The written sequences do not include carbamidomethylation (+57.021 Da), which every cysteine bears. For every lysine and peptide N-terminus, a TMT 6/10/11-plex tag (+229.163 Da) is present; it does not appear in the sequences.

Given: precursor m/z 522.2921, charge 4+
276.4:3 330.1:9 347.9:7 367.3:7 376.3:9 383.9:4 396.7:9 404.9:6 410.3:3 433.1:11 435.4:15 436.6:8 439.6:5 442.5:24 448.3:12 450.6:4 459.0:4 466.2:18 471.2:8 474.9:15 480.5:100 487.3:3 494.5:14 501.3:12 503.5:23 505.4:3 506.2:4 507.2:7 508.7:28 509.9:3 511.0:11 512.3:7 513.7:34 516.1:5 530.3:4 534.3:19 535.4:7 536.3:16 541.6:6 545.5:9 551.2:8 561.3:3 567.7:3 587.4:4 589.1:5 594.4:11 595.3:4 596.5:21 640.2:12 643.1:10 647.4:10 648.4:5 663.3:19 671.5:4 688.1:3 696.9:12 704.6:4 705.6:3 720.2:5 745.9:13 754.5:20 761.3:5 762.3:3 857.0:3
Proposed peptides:
- HVLDNSGEWSVTKR | 99%
Calculated monoisotopic mass: 2085.1373 Da | Precursor mass error: +1.0 ppm | Backbone bonds with an ion: 6 of 13 | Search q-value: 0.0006 | Protein match: Dephospho-CoA kinase domain-containing protein (DCAKD, Q8WVC6) | Species: Homo sapiens | Order not shown by the fragments: G7-R14
Ions assigned: 596.5 y8(2+) | 640.2 y9(2+) | 696.9 y10(2+) | 754.5 y11(2+) | 367.3 b1 | 466.2 b2 | 448.3 b2-H2O or b6(2+) | 503.5 y6(2+) or y11(3+)

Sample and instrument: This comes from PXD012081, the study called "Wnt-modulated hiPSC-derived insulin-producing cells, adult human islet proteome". Sample origin: Homo sapiens. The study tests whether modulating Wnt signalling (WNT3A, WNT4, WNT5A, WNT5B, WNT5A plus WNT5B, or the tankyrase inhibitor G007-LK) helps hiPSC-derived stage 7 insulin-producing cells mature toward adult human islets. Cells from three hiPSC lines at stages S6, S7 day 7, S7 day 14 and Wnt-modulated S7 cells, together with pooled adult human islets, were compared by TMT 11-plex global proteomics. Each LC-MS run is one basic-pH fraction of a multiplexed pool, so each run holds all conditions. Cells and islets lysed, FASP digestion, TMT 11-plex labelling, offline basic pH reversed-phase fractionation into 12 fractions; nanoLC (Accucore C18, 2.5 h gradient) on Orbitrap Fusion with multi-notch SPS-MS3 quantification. Recorded for this sample: run type: fraction series; material: hiPSC-derived pancreatic endocrine cells and adult pancreatic islets (mixed in TMT pool); extract: basic pH reversed-phase peptide fraction. Proteins were cut into peptides with trypsin. The mass spectrometer used was Orbitrap Fusion, with CID as the fragmentation method. Expect fragment mass errors of up to 0.5 m/z.